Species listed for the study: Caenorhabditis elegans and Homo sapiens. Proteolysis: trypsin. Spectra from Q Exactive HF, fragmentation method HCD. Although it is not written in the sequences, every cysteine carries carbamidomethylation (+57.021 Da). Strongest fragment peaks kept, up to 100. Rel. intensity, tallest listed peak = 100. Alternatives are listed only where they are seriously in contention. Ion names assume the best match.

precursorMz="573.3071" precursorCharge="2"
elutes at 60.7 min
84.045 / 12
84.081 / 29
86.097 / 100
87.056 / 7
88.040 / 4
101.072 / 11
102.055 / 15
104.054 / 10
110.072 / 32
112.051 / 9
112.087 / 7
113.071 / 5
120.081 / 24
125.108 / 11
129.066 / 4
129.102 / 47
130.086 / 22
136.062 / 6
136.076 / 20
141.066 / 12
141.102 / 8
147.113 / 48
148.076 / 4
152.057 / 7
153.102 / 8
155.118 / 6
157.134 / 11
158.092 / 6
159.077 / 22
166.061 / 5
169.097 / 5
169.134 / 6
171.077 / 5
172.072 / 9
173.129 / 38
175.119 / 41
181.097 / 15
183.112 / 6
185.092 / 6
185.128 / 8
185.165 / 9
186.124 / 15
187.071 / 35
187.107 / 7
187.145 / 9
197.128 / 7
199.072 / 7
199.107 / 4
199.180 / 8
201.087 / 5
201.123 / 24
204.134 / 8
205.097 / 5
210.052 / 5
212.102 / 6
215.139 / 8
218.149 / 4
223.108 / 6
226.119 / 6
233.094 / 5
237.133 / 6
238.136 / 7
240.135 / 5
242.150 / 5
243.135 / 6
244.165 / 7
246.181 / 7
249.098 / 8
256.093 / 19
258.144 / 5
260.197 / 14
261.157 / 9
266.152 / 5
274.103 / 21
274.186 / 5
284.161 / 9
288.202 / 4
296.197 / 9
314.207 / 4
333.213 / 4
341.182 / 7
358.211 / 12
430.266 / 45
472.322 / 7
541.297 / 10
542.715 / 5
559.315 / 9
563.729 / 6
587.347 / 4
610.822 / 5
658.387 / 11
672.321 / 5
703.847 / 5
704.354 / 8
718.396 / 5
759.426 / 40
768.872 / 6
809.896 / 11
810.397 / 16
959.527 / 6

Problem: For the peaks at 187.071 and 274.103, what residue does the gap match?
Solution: Here the gap is 87.032, a match for serine (S) with its residue mass of 87.032.

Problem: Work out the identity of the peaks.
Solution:
imm E-H2O 84.045
imm K-NH3 84.081
imm L/I 86.097
imm E 102.055
y1-H2O 129.102
y1-NH3 130.086
y1 147.113
a2 159.077
b2 187.071
y2 246.181
b3-H2O 256.093
int(PSV-H2O) 266.152
b3 274.103
int(PSV) 284.161
int(ITV-H2O) 296.197
int(ITV) 314.207
y3 333.213
y4 430.266
y5-H2O 541.297
y7 759.426

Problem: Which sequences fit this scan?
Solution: GESITVEPSVK
ID confidence: secure, 99%

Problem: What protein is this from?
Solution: LiPid Depleted (lpd-2, Q8IG68, Caenorhabditis elegans), residues 71 to 81.

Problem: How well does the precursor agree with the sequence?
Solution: The m/z should be 573.3061 in theory, so the error is +1.8 ppm.

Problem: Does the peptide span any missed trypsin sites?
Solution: None present.